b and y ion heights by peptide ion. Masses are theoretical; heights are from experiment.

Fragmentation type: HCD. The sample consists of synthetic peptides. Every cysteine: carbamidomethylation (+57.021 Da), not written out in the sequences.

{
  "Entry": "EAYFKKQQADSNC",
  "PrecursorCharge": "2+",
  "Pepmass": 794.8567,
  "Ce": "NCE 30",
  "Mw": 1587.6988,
  "m_z": [179.048, 201.087, 293.091, 364.150, 380.123, 495.150, 511.219, 539.751, 547.785, 566.188, 605.299, 613.285, 694.246, 694.817, 705.836, 730.335, 767.409, 822.305, 895.467, 950.400, 1023.526, 1078.495, 1094.563, 1209.590, 1225.563, 1296.622, 1388.626, 1410.665],
  "intensity": [100, 61, 50, 67, 32, 13, 15, 9, 13, 15, 38, 27, 15, 54, 81, 21, 24, 7, 26, 52, 25, 40, 21, 37, 34, 7, 8, 10],
  "assignment": ["y1", "b2", "y2", "b3", "y3", "y4", "b4", "y9(2+)", "b9(2+)", "y5", "b10(2+)", "y10(2+)", "y6", "y11(2+)", "b12(2+)", "y12(2+)", "b6", "y7", "b7", "y8", "b8", "y9", "b9", "b10", "y10", "b11", "y11", "b12"]
}

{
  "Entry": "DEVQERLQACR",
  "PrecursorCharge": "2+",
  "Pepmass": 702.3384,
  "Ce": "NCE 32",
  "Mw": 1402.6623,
  "m_z": [175.119, 245.077, 335.150, 344.145, 379.177, 402.219, 406.187, 466.740, 472.204, 499.749, 530.769, 534.245, 535.267, 580.304, 601.246, 644.825, 647.329, 757.348, 870.432, 998.490, 1069.527, 1229.558],
  "intensity": [21, 35, 5, 7, 1, 21, 9, 2, 2, 1, 3, 8, 1, 43, 1, 100, 13, 5, 3, 6, 5, 5],
  "assignment": ["y1", "b2", "y2", "b3", "b6(2+)", "y6(2+)", "y3", "y7(2+)", "b4", "b8(2+)", "y8(2+)", "y4", "b9(2+)", "y9(2+)", "b5", "y10(2+)", "y5", "b6", "b7", "b8", "b9", "b10"]
}

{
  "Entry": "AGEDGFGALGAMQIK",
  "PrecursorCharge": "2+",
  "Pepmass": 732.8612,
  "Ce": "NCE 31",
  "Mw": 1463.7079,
  "m_z": [129.066, 147.113, 258.108, 260.197, 373.135, 388.255, 430.157, 519.296, 577.225, 590.333, 634.247, 647.354, 697.343, 705.284, 760.439, 818.368, 831.476, 875.389, 888.497, 946.427, 1035.566, 1092.587, 1205.526, 1207.614],
  "intensity": [11, 11, 13, 10, 14, 11, 8, 20, 5, 9, 2, 63, 1, 5, 47, 1, 24, 1, 100, 3, 24, 28, 1, 16],
  "assignment": ["b2", "y1", "b3", "y2", "b4", "y3", "b5", "y4", "b6", "y5", "b7", "y6", "y14(2+)", "b8", "y7", "b9", "y8", "b10", "y9", "b11", "y10", "y11", "b13", "y12"]
}

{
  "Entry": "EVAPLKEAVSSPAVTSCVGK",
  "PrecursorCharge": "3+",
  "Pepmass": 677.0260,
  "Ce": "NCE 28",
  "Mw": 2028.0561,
  "m_z": [147.113, 204.134, 229.118, 300.155, 303.203, 319.697, 326.160, 375.694, 384.219, 397.208, 419.737, 459.739, 463.233, 469.271, 503.255, 510.292, 512.787, 546.771, 550.265, 556.303, 604.830, 638.387, 640.348, 651.313, 750.381, 760.393, 767.430, 821.419, 838.467, 865.461, 900.980, 918.471, 937.535, 1005.503, 1024.567, 1092.535, 1111.599, 1191.604, 1262.641, 1279.689, 1391.683],
  "intensity": [3, 7, 18, 8, 3, 1, 1, 2, 1, 1, 2, 100, 5, 2, 11, 1, 2, 1, 12, 2, 1, 12, 3, 40, 27, 2, 2, 22, 8, 15, 14, 47, 7, 6, 4, 10, 7, 1, 1, 2, 1],
  "assignment": ["y1", "y2", "b2", "b3", "y3", "b6(2+)", "y6(2+)", "y7(2+)", "b7(2+)", "b4", "b8(2+)", "y9(2+)", "y4", "b9(2+)", "y10(2+)", "b5", "b10(2+)", "y11(2+)", "y5", "b11(2+)", "b12(2+)", "b6", "b13(2+)", "y6", "y7", "y15(2+)", "b7", "y8", "b8", "y17(2+)", "y18(2+)", "y9", "b9", "y10", "b10", "y11", "b11", "y12", "y13", "b13", "y14"]
}

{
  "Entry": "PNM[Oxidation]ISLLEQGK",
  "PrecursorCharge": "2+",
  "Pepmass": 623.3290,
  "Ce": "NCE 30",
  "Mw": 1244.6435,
  "m_z": [147.113, 204.134, 212.103, 332.193, 359.138, 461.235, 472.222, 559.254, 574.320, 574.803, 672.339, 687.404, 774.436, 785.423, 887.520, 914.465, 1034.555, 1042.524, 1148.598],
  "intensity": [11, 24, 48, 25, 64, 27, 26, 6, 31, 12, 8, 20, 100, 7, 50, 6, 30, 1, 22],
  "assignment": ["y1", "y2", "b2", "y3", "b3", "y4", "b4", "b5", "y5", "y10(2+)", "b6", "y6", "y7", "b7", "y8", "b8", "y9", "b9", "y10"]
}

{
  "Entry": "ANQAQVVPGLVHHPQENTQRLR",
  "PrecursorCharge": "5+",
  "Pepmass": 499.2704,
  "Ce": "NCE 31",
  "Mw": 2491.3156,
  "m_z": [175.119, 186.087, 288.203, 314.146, 381.207, 385.183, 394.230, 426.894, 458.752, 472.580, 505.603, 513.242, 522.781, 543.297, 562.305, 569.297, 571.307, 594.655, 612.310, 627.678, 639.837, 708.366, 711.378, 757.900, 814.442, 842.953, 891.480, 1141.607],
  "intensity": [4, 2, 1, 5, 3, 5, 2, 3, 1, 5, 2, 10, 1, 4, 17, 1, 28, 100, 19, 2, 19, 22, 1, 6, 1, 4, 1, 1],
  "assignment": ["y1", "b2", "y2", "b3", "y9(3+)", "b4", "y6(2+)", "y10(3+)", "y7(2+)", "y11(3+)", "y12(3+)", "b5", "y8(2+)", "y13(3+)", "y14(3+)", "b16(3+)", "y9(2+)", "y15(3+)", "b6", "y16(3+)", "y10(2+)", "y11(2+)", "b7", "y12(2+)", "y13(2+)", "y14(2+)", "y15(2+)", "y9"]
}

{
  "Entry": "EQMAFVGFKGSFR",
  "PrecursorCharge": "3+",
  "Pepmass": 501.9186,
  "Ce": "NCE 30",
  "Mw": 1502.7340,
  "m_z": [175.119, 258.108, 297.672, 322.187, 371.206, 399.716, 409.219, 449.251, 466.241, 522.785, 558.303, 594.336, 623.824, 687.853, 741.404, 798.426, 897.494, 1044.562, 1115.600],
  "intensity": [4, 10, 6, 1, 4, 38, 3, 54, 34, 80, 100, 21, 73, 2, 12, 65, 20, 6, 2],
  "assignment": ["y1", "b2", "y5(2+)", "y2", "y6(2+)", "y7(2+)", "y3", "y8(2+)", "y4", "y9(2+)", "y10(2+)", "y5", "y11(2+)", "y12(2+)", "y6", "y7", "y8", "y9", "y10"]
}

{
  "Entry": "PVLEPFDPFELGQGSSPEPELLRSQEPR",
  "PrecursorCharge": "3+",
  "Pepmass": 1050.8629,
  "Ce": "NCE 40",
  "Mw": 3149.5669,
  "m_z": [175.119, 197.128, 272.172, 310.213, 401.214, 439.255, 499.791, 529.273, 536.308, 612.838, 616.305, 677.360, 725.886, 769.402, 772.406, 798.403, 841.429, 905.458, 933.969, 990.511, 998.574, 1055.032, 1128.566, 1177.093, 1224.670, 1477.730],
  "intensity": [21, 100, 81, 32, 3, 15, 2, 4, 2, 12, 10, 1, 5, 2, 1, 2, 3, 3, 9, 6, 3, 1, 2, 33, 8, 2],
  "assignment": ["y1", "b2", "y2", "b3", "y3", "b4", "y8(2+)", "y4", "b5", "y10(2+)", "y5", "y11(2+)", "y12(2+)", "y13(2+)", "y6", "b7", "y15(2+)", "y16(2+)", "y17(2+)", "y18(2+)", "y8", "y19(2+)", "y20(2+)", "y21(2+)", "y10", "y26(2+)"]
}

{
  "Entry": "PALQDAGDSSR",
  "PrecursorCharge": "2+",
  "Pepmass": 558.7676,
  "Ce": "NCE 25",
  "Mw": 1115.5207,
  "m_z": [169.097, 175.119, 262.151, 282.181, 349.183, 410.240, 418.181, 464.210, 474.723, 510.241, 521.231, 525.267, 592.269, 596.304, 653.325, 707.295, 768.352, 835.354, 942.416, 948.438, 1019.475],
  "intensity": [100, 4, 3, 62, 34, 35, 6, 6, 32, 6, 39, 38, 56, 8, 2, 67, 12, 57, 1, 55, 24],
  "assignment": ["b2", "y1", "y2", "b3", "y3", "b4", "y8(2+)", "y4", "y9(2+)", "y10(2+)", "y5", "b5", "y6", "b6", "b7", "y7", "b8", "y8", "b10", "y9", "y10"]
}

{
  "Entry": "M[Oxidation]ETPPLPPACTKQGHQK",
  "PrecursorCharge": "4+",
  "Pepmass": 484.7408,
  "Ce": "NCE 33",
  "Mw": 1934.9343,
  "m_z": [147.113, 275.171, 277.085, 378.133, 385.529, 417.880, 469.252, 475.186, 493.745, 520.277, 529.264, 572.238, 577.790, 597.310, 626.317, 670.323, 685.323, 725.405, 826.453, 986.484, 1057.521, 1154.573],
  "intensity": [18, 7, 12, 14, 4, 21, 3, 17, 9, 4, 13, 16, 66, 8, 100, 3, 11, 3, 7, 5, 7, 4],
  "assignment": ["y1", "y2", "b2", "b3", "y10(3+)", "y11(3+)", "y4", "b4", "y8(2+)", "y14(3+)", "y9(2+)", "b5", "y10(2+)", "y5", "y11(2+)", "b12(2+)", "b6", "y6", "y7", "y8", "y9", "y10"]
}

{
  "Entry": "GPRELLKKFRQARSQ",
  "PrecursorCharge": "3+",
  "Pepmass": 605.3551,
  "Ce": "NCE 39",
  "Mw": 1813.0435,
  "m_z": [147.076, 155.081, 234.108, 311.183, 390.210, 440.225, 461.247, 510.789, 553.309, 574.836, 589.305, 613.380, 631.378, 666.393, 687.920, 752.441, 794.488],
  "intensity": [100, 64, 16, 20, 7, 12, 16, 15, 22, 12, 30, 13, 15, 29, 26, 41, 41],
  "assignment": ["y1", "b2", "y2", "b3", "y3", "b4", "y4", "y8(2+)", "b5", "y9(2+)", "y5", "b10(2+)", "y10(2+)", "b6", "y11(2+)", "y12(2+)", "b7"]
}

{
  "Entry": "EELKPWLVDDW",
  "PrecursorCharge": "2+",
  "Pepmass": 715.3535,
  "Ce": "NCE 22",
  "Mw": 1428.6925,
  "m_z": [205.097, 259.092, 320.124, 372.177, 435.151, 448.747, 498.282, 500.271, 529.769, 534.219, 555.795, 586.311, 597.324, 613.309, 647.304, 783.404, 833.383, 896.488, 930.436, 995.556, 1058.531, 1110.583, 1171.615, 1225.610],
  "intensity": [100, 19, 61, 13, 63, 1, 3, 8, 1, 36, 2, 4, 1, 16, 15, 9, 2, 35, 45, 71, 17, 32, 15, 52],
  "assignment": ["y1", "b2", "y2", "b3", "y3", "b7(2+)", "b8(2+)", "b4", "y8(2+)", "y4", "b9(2+)", "y9(2+)", "b5", "b10(2+)", "y5", "b6", "y6", "b7", "y7", "b8", "y8", "b9", "y9", "b10"]
}